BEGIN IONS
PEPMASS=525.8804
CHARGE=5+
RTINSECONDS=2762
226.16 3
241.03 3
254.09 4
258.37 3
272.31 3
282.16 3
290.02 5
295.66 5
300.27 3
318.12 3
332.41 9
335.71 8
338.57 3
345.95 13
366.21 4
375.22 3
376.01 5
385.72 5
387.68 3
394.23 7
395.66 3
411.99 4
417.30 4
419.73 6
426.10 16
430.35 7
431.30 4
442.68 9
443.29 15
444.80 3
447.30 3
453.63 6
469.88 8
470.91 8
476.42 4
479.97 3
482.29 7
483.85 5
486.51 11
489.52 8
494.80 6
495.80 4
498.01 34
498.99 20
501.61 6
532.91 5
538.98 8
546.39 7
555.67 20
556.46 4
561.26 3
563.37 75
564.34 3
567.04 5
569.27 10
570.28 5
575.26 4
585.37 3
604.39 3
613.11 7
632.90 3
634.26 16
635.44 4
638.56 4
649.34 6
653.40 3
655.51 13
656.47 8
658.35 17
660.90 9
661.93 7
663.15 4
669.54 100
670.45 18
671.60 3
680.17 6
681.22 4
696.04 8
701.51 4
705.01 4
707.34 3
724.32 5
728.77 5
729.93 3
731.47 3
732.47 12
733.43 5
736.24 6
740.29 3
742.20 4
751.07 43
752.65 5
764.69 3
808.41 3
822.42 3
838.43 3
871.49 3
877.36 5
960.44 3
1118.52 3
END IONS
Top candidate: KLISVDTEHSNIYLQNGPDRIGR
Match confidence: almost certain
Molecular formula: C113H185N35O37
Matched intensity: 30%
Source protein: Ceruloplasmin (CP, P00450)
Residues: 43-65
Fragment ions: 442.68 -> y8(2+) | 555.67 -> b10(2+) | 563.37 -> y10(2+) | 669.54 -> b12(2+) | 751.07 -> b13(2+)

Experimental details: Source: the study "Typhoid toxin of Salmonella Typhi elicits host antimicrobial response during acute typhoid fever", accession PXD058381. Origin (species): Homo sapiens. Plasma proteomics of human participants challenged with wild-type toxigenic or toxin-negative Salmonella Typhi, compared with uninfected baseline samples. The study asks which host proteins are released in response to typhoid toxin during bacteraemia. Experimental condition: material: blood plasma, immunodepleted of 14 abundant proteins. The proteins underwent trypsin digestion. Fragment spectra were generated by CID and measured on LTQ Orbitrap Elite. The fragment scans are low resolution (about ±0.5 m/z).